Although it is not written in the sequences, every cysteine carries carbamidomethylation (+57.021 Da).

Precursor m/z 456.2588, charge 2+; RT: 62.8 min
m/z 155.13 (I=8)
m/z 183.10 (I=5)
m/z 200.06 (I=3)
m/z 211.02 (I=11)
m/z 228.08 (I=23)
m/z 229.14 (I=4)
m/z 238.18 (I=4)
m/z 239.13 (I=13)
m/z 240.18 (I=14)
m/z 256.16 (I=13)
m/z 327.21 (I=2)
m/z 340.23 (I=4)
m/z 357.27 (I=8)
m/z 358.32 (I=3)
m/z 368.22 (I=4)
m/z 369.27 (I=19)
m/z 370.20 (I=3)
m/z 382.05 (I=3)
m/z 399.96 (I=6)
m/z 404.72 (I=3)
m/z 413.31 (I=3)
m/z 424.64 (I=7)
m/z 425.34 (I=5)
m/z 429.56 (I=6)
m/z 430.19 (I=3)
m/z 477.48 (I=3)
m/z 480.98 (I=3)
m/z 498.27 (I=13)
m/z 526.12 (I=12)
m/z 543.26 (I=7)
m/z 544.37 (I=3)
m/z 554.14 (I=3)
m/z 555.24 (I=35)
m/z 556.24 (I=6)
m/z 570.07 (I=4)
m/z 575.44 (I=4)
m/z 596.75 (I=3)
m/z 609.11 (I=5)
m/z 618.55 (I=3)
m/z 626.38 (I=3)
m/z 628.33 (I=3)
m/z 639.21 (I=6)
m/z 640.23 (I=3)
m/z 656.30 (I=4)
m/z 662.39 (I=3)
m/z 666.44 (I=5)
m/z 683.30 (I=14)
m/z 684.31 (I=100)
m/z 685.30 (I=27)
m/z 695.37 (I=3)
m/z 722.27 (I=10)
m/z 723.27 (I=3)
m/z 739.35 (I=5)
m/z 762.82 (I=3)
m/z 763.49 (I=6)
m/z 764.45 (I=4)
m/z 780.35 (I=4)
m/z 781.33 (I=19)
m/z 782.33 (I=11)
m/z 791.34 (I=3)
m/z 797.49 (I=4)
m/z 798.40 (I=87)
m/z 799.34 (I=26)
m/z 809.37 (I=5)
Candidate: INEWLTK[+8.0142] (confidence 99%)
Mods: a heavy SILAC label on K7; Elemental formula: C36[13C]6H66N8[15N]2O12; Theoretical neutral mass: 910.5004 Da; Error: +2.9 ppm; Explained intensity: 71%; Backbone bonds with an ion: 6 of 6; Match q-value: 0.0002; Species: Homo sapiens; Observed mass: 910.503 Da; Residues the ladder does not order: none
Marked peaks:
y1	155.13
y2	256.16
y3	369.27
y4	555.24
y5	684.31
y6	798.40
b2	228.08
b3	357.27
b4	543.26
b5	656.30
y2-H2O	238.18
y2-NH3	239.13
y5-H2O	666.44
y6-NH3	781.33
b2-NH3	211.02
b3-NH3	340.23
b5-NH3	639.21
b6-H2O	739.35
a2	200.06
a5	628.33
y3 iso1	370.20
b4 iso1	544.37
y4 iso1	556.24
b5-NH3 iso1	640.23
y5 iso1	685.30
y6-NH3 iso1	782.33
y6 iso1	799.34

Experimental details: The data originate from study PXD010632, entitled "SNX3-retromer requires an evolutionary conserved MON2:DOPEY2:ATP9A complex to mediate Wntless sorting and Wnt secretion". The material is from Homo sapiens. Recorded for this sample: strain: RPE-1; material: cell lysate; extract: GFP nanotrap immunoprecipitation; silac channels: GFP (light), GFP-SNX3 (medium), GFP-SNX12 (heavy). Peptides were produced with trypsin as the protease. Spectra were acquired by CID fragmentation; the instrument was LTQ Orbitrap Velos. MS2 resolution: low (0.5 m/z tolerance).